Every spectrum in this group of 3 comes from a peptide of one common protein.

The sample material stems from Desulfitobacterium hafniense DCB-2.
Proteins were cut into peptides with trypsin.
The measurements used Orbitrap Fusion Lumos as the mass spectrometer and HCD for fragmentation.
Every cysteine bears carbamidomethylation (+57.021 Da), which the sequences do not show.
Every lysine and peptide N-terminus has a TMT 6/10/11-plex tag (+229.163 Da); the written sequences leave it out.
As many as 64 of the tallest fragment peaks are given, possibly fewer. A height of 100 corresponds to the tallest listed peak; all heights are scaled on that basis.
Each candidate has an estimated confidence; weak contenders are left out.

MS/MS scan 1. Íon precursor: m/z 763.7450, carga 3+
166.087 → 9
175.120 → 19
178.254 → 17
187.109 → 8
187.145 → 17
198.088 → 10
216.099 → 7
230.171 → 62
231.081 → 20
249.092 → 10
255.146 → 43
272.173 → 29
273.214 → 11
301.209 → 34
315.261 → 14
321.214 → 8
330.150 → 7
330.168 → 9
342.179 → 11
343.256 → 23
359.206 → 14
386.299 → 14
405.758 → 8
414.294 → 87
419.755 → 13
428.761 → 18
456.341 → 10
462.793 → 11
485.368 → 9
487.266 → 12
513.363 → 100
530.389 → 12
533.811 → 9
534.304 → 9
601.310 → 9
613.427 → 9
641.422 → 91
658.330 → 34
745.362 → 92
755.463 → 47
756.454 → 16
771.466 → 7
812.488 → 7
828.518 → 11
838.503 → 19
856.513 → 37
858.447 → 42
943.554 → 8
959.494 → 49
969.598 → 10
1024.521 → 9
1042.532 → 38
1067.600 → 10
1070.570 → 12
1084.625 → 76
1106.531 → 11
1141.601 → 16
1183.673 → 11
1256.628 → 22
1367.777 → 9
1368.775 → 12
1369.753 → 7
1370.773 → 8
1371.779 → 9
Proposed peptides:
  AIVQNTLDVM(+15.99)TISGNGASPR | 99%
Marked peaks:
y1	175.120
y2	272.173
y3	359.206
y5	487.266
y6	601.310
y7	658.330
y8	745.362
y9	858.447
y10	959.494
y11	1106.531
b1	301.209
b2	414.294
b3	513.363
b4	641.422
b5	755.463
b6	856.513
b7	969.598
b8	1084.625
y2-NH3	255.146
y3-NH3	342.179
y11-CH4SO	1042.532
y12-CH4SO	1141.601
y13-CH4SO	1256.628
b6-H2O	838.503
b8-NH3	1067.600
b11-CH4SO	1367.777
a1	273.214
a2	386.299
a3	485.368
a4	613.427
a6	828.518
internal NT-H2O	198.088
internal NT	216.099
internal M(+15.99)T-H2O	231.081
internal M(+15.99)T	249.092
internal TLD	330.168
tag ion	230.171
b11-CH4SO isotope	1368.775

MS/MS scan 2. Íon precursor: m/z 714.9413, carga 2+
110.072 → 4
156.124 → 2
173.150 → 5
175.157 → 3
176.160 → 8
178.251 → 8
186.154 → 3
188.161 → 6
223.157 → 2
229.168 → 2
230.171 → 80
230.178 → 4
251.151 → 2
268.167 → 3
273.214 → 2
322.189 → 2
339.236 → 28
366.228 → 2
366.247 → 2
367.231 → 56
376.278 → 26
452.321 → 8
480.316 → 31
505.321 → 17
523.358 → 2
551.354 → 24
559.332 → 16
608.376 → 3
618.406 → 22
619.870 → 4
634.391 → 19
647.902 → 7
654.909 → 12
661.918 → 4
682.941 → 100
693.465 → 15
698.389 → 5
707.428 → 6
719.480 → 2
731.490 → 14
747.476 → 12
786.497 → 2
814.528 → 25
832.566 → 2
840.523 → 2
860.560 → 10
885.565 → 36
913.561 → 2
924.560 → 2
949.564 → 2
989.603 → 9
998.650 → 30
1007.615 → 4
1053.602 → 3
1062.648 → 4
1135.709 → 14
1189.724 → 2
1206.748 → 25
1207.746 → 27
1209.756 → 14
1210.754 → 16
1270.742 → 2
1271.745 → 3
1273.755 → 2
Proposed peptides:
  HLAM(+15.99)ILEK | 99%
Marked peaks:
y1	376.278
y2	505.321
y3	618.406
y4	731.490
y4 2+	366.247
y6	949.564
y7	1062.648
b1	367.231
b2	480.316
b3	551.354
b4	698.389
b6	924.560
b7	1053.602
y5-CH4SO	814.528
y6-CH4SO	885.565
y7-CH4SO	998.650
b4-CH4SO	634.391
b5-CH4SO	747.476
b6-CH4SO	860.560
b7-CH4SO	989.603
a1	339.236
a2	452.321
a3	523.358
precursor-CH4SO 2+	682.941
immonium H	110.072
tag ion	230.171

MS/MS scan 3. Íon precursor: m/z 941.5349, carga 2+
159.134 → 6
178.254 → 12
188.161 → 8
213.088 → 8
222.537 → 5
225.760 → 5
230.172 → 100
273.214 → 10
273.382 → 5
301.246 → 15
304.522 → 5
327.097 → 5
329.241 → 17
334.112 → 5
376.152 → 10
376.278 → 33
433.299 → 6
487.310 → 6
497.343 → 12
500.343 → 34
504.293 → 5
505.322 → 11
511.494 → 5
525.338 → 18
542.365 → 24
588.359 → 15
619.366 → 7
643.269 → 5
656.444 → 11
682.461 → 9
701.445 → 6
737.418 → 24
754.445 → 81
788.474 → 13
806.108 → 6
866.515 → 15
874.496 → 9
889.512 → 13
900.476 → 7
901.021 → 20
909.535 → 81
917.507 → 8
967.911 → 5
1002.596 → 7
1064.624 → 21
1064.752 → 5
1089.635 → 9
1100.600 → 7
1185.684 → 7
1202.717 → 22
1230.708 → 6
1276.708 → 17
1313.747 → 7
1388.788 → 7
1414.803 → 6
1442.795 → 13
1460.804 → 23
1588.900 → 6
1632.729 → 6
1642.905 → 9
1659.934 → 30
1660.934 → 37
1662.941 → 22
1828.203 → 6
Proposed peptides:
  VGRPDYISLM(+15.99)EK | 99%
Marked peaks:
y1	376.278
y2	505.322
b1	329.241
b3	542.365
b5	754.445
b6	917.507
b9	1230.708
y2-H2O	487.310
y3-CH4SO	588.359
y4-CH4SO	701.445
y5-CH4SO	788.474
y7-CH4SO	1064.624
y9-CH4SO	1276.708
b3-NH3	525.338
b5-NH3	737.418
b6-NH3	900.476
b8-NH3	1100.600
b10-CH4SO	1313.747
b11-CH4SO	1442.795
a1	301.246
a6	889.512
a9	1202.717
precursor-CH4SO 2+	909.535
internal PDY	376.152
tag ion	230.172

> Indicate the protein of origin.
Trk system potassium uptake protein TrkA (Dhaf_2907, B8FYK7).

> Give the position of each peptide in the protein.
AIVQNTLDVMTISGNGASPR (37-56), HLAMILEK (241-248), VGRPDYISLMEK (326-337).

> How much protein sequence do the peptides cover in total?
The peptides cover 40 of the 450 residues, i.e. 9%.